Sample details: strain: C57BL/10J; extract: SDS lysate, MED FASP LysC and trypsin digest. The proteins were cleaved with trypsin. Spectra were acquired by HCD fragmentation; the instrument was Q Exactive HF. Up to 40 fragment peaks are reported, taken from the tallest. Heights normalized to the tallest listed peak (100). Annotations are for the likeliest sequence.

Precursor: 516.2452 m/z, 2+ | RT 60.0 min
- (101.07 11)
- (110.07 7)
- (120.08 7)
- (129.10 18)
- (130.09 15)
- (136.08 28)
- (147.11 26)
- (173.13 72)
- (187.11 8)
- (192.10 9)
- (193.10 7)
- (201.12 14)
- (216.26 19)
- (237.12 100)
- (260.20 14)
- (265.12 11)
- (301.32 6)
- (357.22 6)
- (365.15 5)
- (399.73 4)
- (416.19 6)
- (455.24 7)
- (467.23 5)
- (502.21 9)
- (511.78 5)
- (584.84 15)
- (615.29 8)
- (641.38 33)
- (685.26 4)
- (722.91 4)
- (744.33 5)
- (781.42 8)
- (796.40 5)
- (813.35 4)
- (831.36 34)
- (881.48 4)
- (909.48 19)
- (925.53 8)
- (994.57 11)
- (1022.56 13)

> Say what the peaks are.
  147.11 y1 +K
  365.15 y3 +CD
  502.21 y4 +H
  615.29 y5 +L
  744.33 y6 +E
  831.36 y7 +S
  416.19 y7++
  201.12 b2 +SL
  129.10 y1-H2O
  130.09 y1-NH3
  813.35 y7-H2O
  173.13 a2
  467.23 int SELH
  110.07 imm(H)

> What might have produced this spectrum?
SLSELHCDK
Reliability: 0.99

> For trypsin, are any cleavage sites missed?
There are none.

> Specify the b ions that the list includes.
b2.